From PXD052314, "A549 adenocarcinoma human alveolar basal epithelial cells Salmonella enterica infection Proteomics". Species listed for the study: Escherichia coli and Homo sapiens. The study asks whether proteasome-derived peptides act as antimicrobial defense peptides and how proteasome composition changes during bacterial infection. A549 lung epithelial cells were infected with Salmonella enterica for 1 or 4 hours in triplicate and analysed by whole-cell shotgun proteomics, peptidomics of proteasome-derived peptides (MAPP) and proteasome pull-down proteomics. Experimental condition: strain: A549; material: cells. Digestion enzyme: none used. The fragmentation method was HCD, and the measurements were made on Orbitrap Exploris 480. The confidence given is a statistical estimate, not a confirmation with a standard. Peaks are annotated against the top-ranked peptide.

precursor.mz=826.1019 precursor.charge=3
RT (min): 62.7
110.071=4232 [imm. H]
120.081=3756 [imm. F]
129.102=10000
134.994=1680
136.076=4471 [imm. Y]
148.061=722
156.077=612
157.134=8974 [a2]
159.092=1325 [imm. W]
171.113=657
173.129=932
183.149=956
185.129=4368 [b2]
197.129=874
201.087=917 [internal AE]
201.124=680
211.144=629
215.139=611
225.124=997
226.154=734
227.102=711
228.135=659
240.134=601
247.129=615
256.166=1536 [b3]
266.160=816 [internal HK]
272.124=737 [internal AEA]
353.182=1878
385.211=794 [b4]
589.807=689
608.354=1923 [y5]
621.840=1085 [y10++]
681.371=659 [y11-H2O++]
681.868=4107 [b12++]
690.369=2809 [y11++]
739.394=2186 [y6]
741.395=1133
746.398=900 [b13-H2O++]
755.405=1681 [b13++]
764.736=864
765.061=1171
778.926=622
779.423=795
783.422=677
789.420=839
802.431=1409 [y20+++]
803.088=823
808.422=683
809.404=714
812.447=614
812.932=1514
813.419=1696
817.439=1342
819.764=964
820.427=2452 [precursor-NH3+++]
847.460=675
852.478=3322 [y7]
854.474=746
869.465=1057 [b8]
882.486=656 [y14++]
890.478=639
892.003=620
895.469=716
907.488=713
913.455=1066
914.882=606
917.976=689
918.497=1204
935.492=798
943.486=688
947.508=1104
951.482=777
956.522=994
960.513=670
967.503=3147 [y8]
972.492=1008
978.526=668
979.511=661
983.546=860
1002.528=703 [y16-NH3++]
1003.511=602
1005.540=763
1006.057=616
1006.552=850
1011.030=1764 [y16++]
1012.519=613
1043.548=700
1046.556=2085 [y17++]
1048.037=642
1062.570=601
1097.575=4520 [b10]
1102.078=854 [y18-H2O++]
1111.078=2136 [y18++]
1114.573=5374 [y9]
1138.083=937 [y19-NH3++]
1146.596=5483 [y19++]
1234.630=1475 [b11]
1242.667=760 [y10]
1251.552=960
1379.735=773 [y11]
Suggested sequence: AIAEAWARLDHKFDLMYAKRA
Chance of being right: 99%
Formula: C113H174N32O29S | Monoisotopic mass: 2475.2845 Da | Precursor mass error: -0.3 ppm | Intensity explained: 58% | Cleavages seen: 14 of 20 | Precursor neutral mass: 2475.284 Da